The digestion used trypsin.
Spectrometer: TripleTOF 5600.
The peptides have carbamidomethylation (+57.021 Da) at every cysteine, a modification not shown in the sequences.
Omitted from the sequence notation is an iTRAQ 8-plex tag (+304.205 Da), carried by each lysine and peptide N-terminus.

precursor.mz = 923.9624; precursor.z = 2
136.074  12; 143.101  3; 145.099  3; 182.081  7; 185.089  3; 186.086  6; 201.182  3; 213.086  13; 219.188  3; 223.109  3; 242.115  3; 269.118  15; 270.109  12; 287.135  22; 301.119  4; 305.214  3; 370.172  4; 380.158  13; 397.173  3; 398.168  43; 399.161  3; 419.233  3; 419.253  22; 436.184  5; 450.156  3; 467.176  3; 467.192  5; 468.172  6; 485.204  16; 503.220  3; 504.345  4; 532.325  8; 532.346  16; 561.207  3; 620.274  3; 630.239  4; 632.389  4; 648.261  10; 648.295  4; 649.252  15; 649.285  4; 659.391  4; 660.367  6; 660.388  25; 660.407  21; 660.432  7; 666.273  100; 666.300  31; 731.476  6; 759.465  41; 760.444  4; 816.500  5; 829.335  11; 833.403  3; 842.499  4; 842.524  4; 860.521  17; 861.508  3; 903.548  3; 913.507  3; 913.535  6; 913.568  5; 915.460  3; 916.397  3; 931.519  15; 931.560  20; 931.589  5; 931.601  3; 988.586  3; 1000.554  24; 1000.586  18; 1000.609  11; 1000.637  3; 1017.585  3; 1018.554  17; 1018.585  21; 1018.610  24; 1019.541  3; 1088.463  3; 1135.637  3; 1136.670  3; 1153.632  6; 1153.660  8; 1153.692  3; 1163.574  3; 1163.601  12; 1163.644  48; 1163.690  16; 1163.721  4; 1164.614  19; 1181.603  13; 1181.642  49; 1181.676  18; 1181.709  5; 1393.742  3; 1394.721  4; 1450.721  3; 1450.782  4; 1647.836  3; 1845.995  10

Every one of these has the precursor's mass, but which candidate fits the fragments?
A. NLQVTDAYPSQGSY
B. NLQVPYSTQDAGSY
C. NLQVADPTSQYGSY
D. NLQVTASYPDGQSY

Chosen: D (NLQVTASYPDGQSY).

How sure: confident
What each peak is:
imm(Y): 136.07
y1: 182.08
GQ internal: 186.09
PD internal: 213.09
y2: 269.12
PDG internal: 270.11
intact tag: 305.21
y3: 397.17
PDGQ internal: 398.17
b1: 419.25
y4-H2O: 436.18
PDGQS internal: 485.20
a2: 504.35
b2: 532.35
y6-H2O: 648.26
y6-NH3: 649.25
b3: 660.41
y6: 666.27
a4: 731.48
b4: 759.47
y7: 829.34
b5-H2O: 842.50
b5: 860.52
b6-H2O: 913.54
parent-NH3++: 915.46
b6: 931.56
b7-H2O: 1000.59
b7: 1018.59
y10: 1088.46
a8: 1153.66
b8-H2O: 1163.64
b8-NH3: 1164.61
b8: 1181.64
b10: 1393.74
b11: 1450.72
b13-H2O: 1647.84